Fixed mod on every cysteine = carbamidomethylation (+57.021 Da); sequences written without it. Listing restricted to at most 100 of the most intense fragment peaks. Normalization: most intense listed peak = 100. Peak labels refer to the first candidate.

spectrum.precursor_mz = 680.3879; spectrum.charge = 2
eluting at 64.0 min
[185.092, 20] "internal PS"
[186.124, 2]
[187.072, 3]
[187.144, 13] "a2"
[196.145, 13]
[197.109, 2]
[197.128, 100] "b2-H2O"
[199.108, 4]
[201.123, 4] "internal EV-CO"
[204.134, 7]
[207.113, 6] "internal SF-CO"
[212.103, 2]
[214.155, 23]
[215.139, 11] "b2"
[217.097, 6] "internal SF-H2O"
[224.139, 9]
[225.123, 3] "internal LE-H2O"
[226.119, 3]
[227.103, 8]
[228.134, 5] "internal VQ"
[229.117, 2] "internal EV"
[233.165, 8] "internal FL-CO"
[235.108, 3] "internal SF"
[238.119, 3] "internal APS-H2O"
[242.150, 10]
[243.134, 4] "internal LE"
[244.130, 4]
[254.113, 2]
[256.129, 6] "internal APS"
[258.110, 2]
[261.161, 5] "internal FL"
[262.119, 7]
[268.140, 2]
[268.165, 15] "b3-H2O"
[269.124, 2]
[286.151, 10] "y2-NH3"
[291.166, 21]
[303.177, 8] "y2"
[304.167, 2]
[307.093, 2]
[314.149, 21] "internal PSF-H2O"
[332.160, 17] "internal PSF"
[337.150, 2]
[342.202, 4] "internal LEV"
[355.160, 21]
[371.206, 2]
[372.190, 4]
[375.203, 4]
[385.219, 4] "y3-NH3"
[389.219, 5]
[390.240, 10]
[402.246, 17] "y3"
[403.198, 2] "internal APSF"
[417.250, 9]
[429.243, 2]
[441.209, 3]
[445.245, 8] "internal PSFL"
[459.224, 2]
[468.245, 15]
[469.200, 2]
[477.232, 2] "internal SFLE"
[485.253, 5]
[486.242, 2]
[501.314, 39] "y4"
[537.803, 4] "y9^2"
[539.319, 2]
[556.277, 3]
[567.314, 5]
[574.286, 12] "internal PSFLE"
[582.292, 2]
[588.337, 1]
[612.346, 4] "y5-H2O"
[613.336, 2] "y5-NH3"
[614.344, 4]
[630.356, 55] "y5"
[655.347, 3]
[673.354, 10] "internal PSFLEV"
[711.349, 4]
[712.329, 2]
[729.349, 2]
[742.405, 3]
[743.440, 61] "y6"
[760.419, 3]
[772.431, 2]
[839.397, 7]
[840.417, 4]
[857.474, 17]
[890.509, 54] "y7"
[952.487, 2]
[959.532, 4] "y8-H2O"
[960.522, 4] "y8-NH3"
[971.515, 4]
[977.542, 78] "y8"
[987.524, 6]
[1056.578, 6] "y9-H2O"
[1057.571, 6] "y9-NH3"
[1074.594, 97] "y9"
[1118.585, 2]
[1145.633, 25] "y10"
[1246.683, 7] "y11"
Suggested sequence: LTAPSFLEVVQR, confident
Calculated monoisotopic mass: 1358.7558 Da | Bond coverage: 10 of 11 | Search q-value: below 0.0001 | Source protein: Uncharacterized protein (LMXM_34_2400, E9B6C0) | Protein's organism: Leishmania mexicana | Precursor neutral mass: 1358.761 Da | Residues whose order the peaks leave open: Q11-R12

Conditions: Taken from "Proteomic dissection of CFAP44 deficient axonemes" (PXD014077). Organism of origin: Leishmania mexicana MHOM/GT/2001/U1103. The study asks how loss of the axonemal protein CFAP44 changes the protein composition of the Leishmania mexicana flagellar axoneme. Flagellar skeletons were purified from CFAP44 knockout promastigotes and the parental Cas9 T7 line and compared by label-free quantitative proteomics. Conditions of this sample: strain: MHOM/GT/2001/U1103 Cas9 T7; material: flagellar skeletons (axonemes) of promastigotes; genotype: parental (Cas9 T7); extract: detergent- and salt-insoluble flagellar skeleton fraction. Protein digestion was performed with trypsin. Measured on Q Exactive (HCD).